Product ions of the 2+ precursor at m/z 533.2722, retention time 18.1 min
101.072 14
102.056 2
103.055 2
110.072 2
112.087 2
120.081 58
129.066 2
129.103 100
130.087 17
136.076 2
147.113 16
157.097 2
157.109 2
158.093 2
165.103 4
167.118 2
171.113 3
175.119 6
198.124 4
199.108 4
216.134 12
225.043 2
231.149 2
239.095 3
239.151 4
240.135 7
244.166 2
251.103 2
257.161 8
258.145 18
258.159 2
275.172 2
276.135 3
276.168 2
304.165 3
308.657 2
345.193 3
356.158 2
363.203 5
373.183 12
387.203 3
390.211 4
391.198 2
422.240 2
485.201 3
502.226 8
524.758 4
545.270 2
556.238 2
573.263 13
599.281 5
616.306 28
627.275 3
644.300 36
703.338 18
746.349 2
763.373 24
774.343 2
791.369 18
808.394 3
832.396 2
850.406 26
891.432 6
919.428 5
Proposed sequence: KSAWQ[Deamidated]TSTR
Confidence in the match: moderate
Competing matches: SKFSPENTR [very low]
More than one sequence is compatible with the scan.
Labelled peaks, taking the likeliest candidate:
y1+	175.119
y2+	276.168
y3+	363.203
y7+	850.406
b2+	216.134
b6+	703.338
b8+	891.432
y1-H2O+	157.109
y1-NH3+	158.093
y2-H2O+	258.159
y3-H2O+	345.193
y7-H2O+	832.396
y8-H2O+	919.428
b2-H2O+	198.124
b2-NH3+	199.108
prec-NH3++	524.758
imm R-NH3	112.087

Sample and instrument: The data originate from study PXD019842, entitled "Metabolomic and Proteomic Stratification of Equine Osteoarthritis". Sample: Equus caballus. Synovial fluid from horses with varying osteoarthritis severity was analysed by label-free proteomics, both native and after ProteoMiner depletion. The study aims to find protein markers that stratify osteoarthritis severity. Recorded for this sample: material: synovial fluid; extract: native (no depletion). The digestion used trypsin. MS used: Q Exactive.